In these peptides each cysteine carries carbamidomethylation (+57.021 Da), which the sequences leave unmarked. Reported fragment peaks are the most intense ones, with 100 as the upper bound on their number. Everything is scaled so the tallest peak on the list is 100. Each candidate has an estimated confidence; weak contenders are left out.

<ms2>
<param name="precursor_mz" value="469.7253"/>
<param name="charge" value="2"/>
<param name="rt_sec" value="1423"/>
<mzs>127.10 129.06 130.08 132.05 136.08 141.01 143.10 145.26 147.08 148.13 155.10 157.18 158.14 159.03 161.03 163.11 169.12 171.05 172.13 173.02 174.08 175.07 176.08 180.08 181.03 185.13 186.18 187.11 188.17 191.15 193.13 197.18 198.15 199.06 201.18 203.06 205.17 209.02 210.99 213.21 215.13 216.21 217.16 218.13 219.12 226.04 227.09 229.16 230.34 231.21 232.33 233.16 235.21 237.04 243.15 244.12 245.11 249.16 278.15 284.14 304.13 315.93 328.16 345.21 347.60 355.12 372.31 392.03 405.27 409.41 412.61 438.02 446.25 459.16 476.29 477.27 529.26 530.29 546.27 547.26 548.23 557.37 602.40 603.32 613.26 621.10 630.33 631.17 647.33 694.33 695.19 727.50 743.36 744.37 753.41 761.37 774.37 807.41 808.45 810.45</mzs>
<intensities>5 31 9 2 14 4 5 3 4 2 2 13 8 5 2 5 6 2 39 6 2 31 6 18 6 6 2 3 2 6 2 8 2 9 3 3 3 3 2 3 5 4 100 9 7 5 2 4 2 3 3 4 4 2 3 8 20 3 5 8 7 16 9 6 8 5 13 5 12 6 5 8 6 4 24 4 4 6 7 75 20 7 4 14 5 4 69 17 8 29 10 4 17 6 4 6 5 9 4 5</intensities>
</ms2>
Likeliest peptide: MLM(ox)AATER
Confidence in the match: confident
Modified residues: oxidation on M3 | Elemental formula: C37H67N11O13S2 | Precursor error: -0.1 ppm | Explained intensity: 39% | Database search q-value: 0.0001 | Neutral mass: 937.436 Da | Residues whose order the peaks leave open: none
Annotated peaks: 157.18 y1-H2O; 175.07 y1; 217.16 a2; 245.11 b2; 304.13 y2; 347.60 y6^2+; 405.27 y3; 476.29 y4; 477.27 y4 13C; 529.26 y5-H2O; 530.29 y5-NH3; 547.26 y5; 548.23 y5 13C; 694.33 y6; 695.19 y6 13C; 807.41 y7; 808.45 y7 13C

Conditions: Organism of origin: Mycolicibacterium smegmatis. Sample details: material: whole cells; medium: Middlebrook 7H9; time: mid-exponential phase (OD600 0.8); genotype: nagA deletion mutant. The protease used was trypsin. Acquisition was done on Orbitrap Fusion. The fragment scans are low resolution (about ±0.5 m/z).